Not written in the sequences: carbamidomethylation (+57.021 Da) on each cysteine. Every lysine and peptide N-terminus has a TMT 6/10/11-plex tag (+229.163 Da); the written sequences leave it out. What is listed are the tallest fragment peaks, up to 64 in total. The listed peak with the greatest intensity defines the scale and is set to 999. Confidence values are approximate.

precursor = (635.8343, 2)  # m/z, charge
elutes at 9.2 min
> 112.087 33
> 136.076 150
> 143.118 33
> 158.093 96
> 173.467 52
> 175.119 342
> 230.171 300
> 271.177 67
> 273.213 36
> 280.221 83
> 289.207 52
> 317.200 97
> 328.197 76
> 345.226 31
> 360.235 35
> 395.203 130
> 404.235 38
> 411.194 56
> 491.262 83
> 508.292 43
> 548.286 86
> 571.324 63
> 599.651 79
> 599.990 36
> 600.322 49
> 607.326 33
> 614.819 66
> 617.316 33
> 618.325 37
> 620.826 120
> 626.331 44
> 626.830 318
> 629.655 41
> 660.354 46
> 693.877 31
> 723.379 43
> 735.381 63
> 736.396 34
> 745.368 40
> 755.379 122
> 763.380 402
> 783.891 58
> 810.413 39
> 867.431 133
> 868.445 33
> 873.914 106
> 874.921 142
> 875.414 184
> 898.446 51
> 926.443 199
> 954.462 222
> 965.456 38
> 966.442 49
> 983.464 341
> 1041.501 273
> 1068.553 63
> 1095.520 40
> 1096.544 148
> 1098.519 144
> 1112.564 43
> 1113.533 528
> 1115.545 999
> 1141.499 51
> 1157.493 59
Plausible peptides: {"SSGSSQYGLR": "99%"}
Chemical formula: C50[13C]4H88N15[15N]O19 | Precursor mass error: +1.9 ppm | Share of listed intensity explained: 49% | Backbone bonds with an ion: 8 of 9 | Protein: Uncharacterized protein (CHLRE_13g577352v5, A0A2K3D081) | Protein's organism: Chlamydomonas reinhardtii | Measured neutral mass: 1269.654 Da
Explained peaks: 112.09 = immonium R-NH3, 136.08 = immonium Y, 158.09 = y1-NH3, 175.12 = y1, 230.17 = whole tag, 271.18 = y2-NH3, 289.21 = a1, 317.20 = b1, 328.20 = y3-NH3, 345.23 = y3, 404.24 = b2, 491.26 = y4-NH3, 508.29 = y4, 548.29 = b4, 617.32 = b5-H2O, 626.83 = precursor-H2O²⁺, 723.38 = y6, 735.38 = a6, 745.37 = b6-H2O, 763.38 = b6, 810.41 = y7, 867.43 = y8, 898.45 = a7, 926.44 = b7, 954.46 = y9, 965.46 = b8-H2O, 966.44 = b8-NH3, 983.46 = b8, 1068.55 = a9, 1096.54 = b9

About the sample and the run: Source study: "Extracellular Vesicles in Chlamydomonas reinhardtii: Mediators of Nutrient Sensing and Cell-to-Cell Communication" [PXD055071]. Material from Chlamydomonas reinhardtii was analysed. Sample details: material: extracellular vesicles from culture medium. Proteins were cut into peptides with trypsin. Peptides were fragmented with HCD and the spectra were recorded on Orbitrap Fusion.